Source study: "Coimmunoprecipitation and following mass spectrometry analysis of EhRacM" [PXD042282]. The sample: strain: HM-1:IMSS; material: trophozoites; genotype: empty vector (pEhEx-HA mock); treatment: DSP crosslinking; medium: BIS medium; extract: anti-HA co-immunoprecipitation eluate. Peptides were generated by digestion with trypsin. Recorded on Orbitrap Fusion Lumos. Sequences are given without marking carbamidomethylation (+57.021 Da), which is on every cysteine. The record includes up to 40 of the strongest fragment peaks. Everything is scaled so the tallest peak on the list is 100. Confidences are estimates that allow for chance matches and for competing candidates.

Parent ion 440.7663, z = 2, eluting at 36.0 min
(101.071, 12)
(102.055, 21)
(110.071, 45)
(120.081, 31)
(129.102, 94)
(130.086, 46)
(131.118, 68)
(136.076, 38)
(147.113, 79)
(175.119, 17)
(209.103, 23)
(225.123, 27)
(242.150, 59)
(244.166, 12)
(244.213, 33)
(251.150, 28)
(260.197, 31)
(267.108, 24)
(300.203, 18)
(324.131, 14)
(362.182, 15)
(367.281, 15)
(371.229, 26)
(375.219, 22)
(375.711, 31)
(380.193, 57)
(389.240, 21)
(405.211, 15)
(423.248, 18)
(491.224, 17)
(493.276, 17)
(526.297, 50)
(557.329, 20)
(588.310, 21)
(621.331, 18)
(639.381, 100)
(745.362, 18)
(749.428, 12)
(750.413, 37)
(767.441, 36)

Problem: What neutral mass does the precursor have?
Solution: 879.518 Da, obtained as 2 × (m/z − 1.00728).

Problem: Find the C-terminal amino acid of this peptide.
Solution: That is lysine (K).

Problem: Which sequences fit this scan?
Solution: LQLHELK, 99%

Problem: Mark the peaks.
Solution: {"y5+": 639.381, "y1-H2O+": 129.102, "y1+": 147.113, "b2+": 242.150, "int LHE": 380.193, "y4+": 526.297, "y1-NH3+": 130.086, "Imm-H": 110.071, "y6-NH3+": 750.413, "y6+": 767.441, "y6-NH3++": 375.711, "y2+": 260.197, "int LH": 251.150, "b2-NH3+": 225.123, "y3-H2O+": 371.229, "int HE": 267.108, "y6-H2O++": 375.219, "Imm-E": 102.055, "y3+": 389.240, "b5+": 621.331, "int LHEL": 493.276, "int LHE-H2O": 362.182, "Imm-Q": 101.071, "y6-H2O+": 749.428}

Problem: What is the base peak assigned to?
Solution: The identity of the m/z 639.381 peak is y5+: the last 5 residues (LHELK), charge 1+.

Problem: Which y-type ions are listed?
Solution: y1, y2, y3, y4, y5 and y6.

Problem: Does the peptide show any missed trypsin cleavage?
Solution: It has none.

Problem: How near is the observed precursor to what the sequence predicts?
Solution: The calculated m/z equals 440.7662; accordingly, the error equals +0.3 ppm.